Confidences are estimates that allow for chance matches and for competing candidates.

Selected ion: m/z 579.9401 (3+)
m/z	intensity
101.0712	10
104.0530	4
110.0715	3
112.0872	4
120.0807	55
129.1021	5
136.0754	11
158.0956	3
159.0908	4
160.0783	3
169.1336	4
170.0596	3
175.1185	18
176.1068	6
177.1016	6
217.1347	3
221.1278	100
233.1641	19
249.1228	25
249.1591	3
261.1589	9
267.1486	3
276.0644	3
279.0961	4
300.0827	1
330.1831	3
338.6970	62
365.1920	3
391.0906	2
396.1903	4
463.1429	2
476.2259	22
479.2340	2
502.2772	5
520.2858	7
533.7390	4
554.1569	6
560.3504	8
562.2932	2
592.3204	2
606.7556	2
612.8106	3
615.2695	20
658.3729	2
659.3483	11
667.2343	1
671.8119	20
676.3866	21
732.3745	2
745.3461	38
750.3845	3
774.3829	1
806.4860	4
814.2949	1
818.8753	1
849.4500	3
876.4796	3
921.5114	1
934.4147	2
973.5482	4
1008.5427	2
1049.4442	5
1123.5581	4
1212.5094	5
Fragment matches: 175.1185: y1 +R; 676.3866: y5; 338.6970: y5(2+); 476.2259: y7(2+) +C[Carbamidomethyl]D; 533.7390: y8(2+) +D; 615.2695: y9(2+) +Y; 671.8119: y10(2+) +I; 745.3461: y11(2+) +F; 818.8753: y12(2+) +F; 249.1228: b2 +TF; 396.1903: b3 +F; 658.3729: y5-H2O; 330.1831: y5-NH3(2+); 774.3829: y6-NH3; 934.4147: y7-NH3; 1049.4442: y8-NH3; 1212.5094: y9-NH3; 606.7556: y9-NH3(2+); 221.1278: a2; 233.1641: internal-FI-CO; 261.1589: internal-FI; 276.0644: internal-DC[Carbamidomethyl]; 279.0961: internal-YD; 391.0906: internal-DC[Carbamidomethyl]D; 502.2772: internal-PFTR; 554.1569: internal-YDC[Carbamidomethyl]D; 112.0872: immonium R-NH3; 120.0807: immonium F; 136.0754: immonium Y
Putative peptide: TFFIYDC[Carbamidomethyl]DPFTRR (prob. 99%)
Chemical formula: C80H112N20O22S
Intensity explained: 78%
From protein: EF-hand domain-containing protein 1 (EFHC1, Q5JVL4)
Species: Homo sapiens

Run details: Sample from Homo sapiens. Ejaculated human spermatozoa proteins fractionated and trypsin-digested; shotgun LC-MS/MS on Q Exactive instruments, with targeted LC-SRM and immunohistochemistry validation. Sample conditions: material: ejaculated spermatozoa. For digestion, trypsin was used. How were the ions fragmented? By HCD.